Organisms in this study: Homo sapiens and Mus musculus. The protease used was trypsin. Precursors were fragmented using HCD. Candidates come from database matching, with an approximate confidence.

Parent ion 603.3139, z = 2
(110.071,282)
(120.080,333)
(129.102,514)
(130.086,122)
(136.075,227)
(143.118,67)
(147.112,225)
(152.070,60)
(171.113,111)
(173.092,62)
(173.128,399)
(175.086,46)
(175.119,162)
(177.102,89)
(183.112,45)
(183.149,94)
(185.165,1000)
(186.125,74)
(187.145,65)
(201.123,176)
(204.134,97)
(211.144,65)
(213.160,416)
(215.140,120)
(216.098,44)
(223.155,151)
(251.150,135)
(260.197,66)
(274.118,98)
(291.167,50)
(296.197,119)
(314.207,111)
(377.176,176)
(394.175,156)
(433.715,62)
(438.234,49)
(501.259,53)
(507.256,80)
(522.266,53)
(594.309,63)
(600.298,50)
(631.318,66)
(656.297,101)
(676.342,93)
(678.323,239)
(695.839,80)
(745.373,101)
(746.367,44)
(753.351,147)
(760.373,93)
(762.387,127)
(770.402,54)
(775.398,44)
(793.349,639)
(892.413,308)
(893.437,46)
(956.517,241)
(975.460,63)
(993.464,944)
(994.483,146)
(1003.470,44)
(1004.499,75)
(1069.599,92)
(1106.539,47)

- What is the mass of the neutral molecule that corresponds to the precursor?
  1204.613 Da [(m/z − 1.00728) × 2].

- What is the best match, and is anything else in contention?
  - VITVDGNICSGK (confidence 0.99)

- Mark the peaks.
  y(1)-H2O at 129.10, y(1)-NH3 at 130.09, y(1) at 147.11, TV-CO internal at 173.13, TV-H2O internal at 183.11, a(2) at 185.17, y(2)-H2O at 186.13, IT-CO internal at 187.15, TV internal at 201.12, y(2) at 204.13, b(2) at 213.16, IT internal at 215.14, y(3) at 291.17, b(3)-H2O at 296.20, b(3) at 314.21, y(4) at 394.18, y(5) at 507.26, precursor-H2O^2 at 594.31, y(7) at 678.32, y(8) at 793.35, y(9) at 892.41, y(10)-H2O at 975.46, y(10) at 993.46, y(11) at 1106.54

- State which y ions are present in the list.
  y1, y2, y3, y4, y5, y7, y8, y9, y10 and y11.